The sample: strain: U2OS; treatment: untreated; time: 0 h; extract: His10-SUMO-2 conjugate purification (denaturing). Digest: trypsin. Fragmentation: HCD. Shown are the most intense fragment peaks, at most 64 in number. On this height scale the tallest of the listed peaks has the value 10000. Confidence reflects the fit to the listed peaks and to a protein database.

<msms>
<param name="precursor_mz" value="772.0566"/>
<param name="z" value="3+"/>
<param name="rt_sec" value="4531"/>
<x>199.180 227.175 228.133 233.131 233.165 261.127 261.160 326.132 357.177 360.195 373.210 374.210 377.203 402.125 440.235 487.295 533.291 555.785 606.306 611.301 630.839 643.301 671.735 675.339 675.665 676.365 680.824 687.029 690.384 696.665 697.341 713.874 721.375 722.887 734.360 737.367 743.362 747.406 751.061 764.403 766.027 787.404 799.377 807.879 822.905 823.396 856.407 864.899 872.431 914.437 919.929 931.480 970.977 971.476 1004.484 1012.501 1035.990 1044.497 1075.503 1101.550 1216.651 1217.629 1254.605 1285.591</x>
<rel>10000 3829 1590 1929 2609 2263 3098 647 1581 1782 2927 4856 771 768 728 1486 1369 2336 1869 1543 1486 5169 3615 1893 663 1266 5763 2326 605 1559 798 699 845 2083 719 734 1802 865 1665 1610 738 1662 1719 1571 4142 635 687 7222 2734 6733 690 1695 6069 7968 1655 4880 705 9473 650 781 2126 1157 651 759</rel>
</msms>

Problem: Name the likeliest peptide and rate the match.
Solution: LIM[Oxidation]LVNEFYYGRHEGVTEK (very strong)

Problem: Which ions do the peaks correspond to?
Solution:
  199.180 a2
  227.175 b2
  233.131 int. IM[Oxidation]-CO
  261.127 int. IM[Oxidation]
  360.195 int. M[Oxidation]LV
  374.210 b3
  377.203 y3
  487.295 b4
  533.291 y5
  696.665 y17+++
  734.360 y12-H2O++
  743.362 y12++
  807.879 y13++
  864.899 y14++
  914.437 y15++
  970.977 y16++
  971.476 y16++ isotope
  1012.501 y17-CH4SO++
  1035.990 y17-NH3++
  1044.497 y17++